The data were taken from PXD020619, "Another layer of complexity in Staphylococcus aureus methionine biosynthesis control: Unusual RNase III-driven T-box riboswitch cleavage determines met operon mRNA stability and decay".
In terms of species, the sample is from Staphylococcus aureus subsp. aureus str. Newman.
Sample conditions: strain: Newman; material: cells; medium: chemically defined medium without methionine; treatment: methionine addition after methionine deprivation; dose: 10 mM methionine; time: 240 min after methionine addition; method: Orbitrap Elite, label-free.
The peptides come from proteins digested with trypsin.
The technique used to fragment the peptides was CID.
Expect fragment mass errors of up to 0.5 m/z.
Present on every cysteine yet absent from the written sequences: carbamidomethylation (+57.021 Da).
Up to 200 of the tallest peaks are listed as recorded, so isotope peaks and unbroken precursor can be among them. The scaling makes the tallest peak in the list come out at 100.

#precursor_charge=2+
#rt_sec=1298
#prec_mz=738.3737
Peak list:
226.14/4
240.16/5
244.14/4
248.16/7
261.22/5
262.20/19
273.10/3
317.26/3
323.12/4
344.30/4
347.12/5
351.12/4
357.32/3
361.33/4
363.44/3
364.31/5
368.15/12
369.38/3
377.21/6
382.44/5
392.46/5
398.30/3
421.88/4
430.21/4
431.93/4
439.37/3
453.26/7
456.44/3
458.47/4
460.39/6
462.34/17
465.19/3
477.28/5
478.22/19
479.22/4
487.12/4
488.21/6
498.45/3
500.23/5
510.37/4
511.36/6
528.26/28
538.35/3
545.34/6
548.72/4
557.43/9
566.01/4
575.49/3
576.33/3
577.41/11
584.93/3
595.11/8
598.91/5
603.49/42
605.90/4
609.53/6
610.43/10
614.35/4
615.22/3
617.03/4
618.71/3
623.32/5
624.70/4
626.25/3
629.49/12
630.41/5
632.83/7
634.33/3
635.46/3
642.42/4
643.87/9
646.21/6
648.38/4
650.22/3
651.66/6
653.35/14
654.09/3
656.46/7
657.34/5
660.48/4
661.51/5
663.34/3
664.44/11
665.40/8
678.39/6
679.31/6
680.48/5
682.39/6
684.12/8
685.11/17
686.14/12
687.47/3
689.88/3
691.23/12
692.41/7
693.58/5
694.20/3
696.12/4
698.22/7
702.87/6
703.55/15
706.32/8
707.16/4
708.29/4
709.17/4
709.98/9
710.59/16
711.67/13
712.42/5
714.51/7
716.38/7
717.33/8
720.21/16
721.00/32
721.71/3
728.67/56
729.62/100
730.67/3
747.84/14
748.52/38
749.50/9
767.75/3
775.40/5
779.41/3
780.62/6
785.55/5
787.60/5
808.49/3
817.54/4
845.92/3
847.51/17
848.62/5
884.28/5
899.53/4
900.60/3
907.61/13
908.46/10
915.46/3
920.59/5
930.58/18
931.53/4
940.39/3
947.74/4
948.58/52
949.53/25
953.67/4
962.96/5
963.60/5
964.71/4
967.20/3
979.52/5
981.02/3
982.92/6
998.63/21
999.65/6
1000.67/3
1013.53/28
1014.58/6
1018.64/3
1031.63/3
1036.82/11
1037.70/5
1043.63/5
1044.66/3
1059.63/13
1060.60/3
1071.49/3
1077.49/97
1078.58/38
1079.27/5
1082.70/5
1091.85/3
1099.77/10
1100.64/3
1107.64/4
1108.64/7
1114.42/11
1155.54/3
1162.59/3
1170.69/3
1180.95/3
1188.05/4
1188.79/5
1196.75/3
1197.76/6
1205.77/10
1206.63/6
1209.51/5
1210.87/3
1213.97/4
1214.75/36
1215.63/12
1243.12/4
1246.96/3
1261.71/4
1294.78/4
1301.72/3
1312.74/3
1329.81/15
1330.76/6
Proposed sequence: GNVKETVGNVTDN(+0.98)K (prob. 98%)
Modified residues: deamidation on N13
Molecular formula: C60H102N18O25
Theoretical neutral mass: 1474.7264 Da
Share of listed intensity explained: 43%
Cleavages seen: 12 of 13
Observed mass: 1474.733 Da
Labelled peaks: 262.20: y2+ | 377.21: y3+ | 478.22: y4+ | 479.22: y4+ isotope | 510.37: b5-H2O+ | 511.36: b5-NH3+ | 528.26: b5+ | 577.41: y5+ | 603.49: y11++ | 629.49: b6+ | 630.41: b6+ isotope | 691.23: y6+ | 692.41: y6+ isotope | 709.98: y13++ | 729.62: p-H2O++ | 748.52: y7+ | 749.50: y7+ isotope | 785.55: b8+ | 847.51: y8+ | 848.62: y8+ isotope | 899.53: b9+ | 900.60: b9+ isotope | 930.58: y9-H2O+ | 948.58: y9+ | 949.53: y9+ isotope | 998.63: b10+ | 999.65: b10+ isotope | 1059.63: y10-H2O+ | 1077.49: y10+ | 1078.58: y10+ isotope | 1099.77: b11+ | 1100.64: b11+ isotope | 1205.77: y11+ | 1206.63: y11+ isotope | 1214.75: b12+ | 1215.63: b12+ isotope | 1329.81: b13+ | 1330.76: b13+ isotope